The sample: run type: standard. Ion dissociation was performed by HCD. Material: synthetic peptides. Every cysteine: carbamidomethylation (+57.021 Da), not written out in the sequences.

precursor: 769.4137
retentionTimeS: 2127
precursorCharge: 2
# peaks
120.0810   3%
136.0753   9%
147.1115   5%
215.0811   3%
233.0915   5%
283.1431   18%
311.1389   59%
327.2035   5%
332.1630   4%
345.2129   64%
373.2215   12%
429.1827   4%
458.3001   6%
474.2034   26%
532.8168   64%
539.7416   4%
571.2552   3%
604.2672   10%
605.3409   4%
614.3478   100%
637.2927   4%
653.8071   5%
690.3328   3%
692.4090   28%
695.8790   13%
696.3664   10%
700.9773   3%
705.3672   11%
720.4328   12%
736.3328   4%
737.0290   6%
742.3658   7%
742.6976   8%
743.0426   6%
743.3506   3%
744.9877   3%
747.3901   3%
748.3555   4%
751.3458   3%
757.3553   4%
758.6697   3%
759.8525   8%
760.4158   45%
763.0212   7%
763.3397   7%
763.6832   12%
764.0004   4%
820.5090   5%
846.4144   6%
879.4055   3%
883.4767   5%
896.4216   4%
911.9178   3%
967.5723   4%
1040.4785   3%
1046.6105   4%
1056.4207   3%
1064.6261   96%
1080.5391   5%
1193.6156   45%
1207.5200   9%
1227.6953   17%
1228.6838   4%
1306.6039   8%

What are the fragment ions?
147.1115 (y1), 345.2129 (y3), 458.3001 (y4), 692.4090 (y6), 820.5090 (y7), 967.5723 (y8), 1064.6261 (y9), 532.8168 (y9 2+), 1227.6953 (y10), 614.3478 (y10 2+), 695.8790 (y11 2+), 311.1389 (b2), 474.2034 (b3), 571.2552 (b4), 846.4144 (b6), 1080.5391 (b8), 1193.6156 (b9), 696.3664 (b11 2+), 327.2035 (y3-H2O), 1046.6105 (y9-H2O), 605.3409 (y10-H2O 2+), 283.1431 (a2), 760.4158 (precursor-H2O 2+), 373.2215 (internal PFK), 120.0810 (imm. F), 136.0753 (imm. Y)

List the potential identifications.
FYYPFKPHLPTK
Chance of being right: 99%

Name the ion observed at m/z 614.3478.
At m/z 614.3478 the ion is y10 2+, which denotes the last 10 residues (YPFKPHLPTK), charge 2+.

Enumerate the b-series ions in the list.
b2, b3, b4, b6, b8, b9 and b11.

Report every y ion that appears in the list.
y1, y3, y4, y6, y7, y8, y9, y10 and y11.

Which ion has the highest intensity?
The peak at m/z 614.3478 belongs to y10 2+, i.e. the last 10 residues (YPFKPHLPTK), charge 2+.